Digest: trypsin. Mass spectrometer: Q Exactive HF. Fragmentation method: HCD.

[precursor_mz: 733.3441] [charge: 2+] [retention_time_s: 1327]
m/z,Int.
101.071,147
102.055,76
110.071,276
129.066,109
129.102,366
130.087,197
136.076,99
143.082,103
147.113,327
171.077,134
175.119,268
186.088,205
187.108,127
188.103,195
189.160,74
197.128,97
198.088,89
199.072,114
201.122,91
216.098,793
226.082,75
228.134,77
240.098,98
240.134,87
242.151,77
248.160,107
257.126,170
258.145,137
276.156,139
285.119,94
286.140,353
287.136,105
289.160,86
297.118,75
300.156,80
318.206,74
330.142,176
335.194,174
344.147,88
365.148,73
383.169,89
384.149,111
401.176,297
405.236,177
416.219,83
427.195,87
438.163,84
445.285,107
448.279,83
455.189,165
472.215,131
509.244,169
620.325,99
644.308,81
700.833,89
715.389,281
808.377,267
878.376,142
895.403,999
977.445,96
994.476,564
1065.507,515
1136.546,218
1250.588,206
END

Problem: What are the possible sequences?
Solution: {"NTNAAVSGNQGYRN": 0.99}

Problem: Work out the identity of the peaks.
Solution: {"895.40": "y8+", "216.10": "b2+", "994.48": "y9+", "1065.51": "y10+", "401.18": "b4+", "808.38": "y7+", "1136.55": "y11+", "1250.59": "y12+", "186.09": "internal NA", "188.10": "a2+", "330.14": "b3+", "257.13": "internal NAA", "509.24": "y4+", "455.19": "b5-NH3+", "101.07": "imm(Q)", "878.38": "y8-NH3+", "258.15": "internal AVS", "472.22": "b5+", "187.11": "internal VS", "199.07": "b2-NH3+", "384.15": "b4-NH3+", "287.14": "internal TNA", "143.08": "internal AA", "136.08": "imm(Y)", "977.45": "y9-NH3+", "198.09": "b2-H2O+", "383.17": "b4-H2O+", "240.13": "internal AVS-H2O", "289.16": "y2+", "242.15": "internal AAV"}

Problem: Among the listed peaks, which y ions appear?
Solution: y2, y4, y7, y8, y9, y10, y11 and y12.

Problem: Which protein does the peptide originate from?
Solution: Cuticle collagen dpy-17 (dpy-17, Q20778, Caenorhabditis elegans), residues 339 to 352.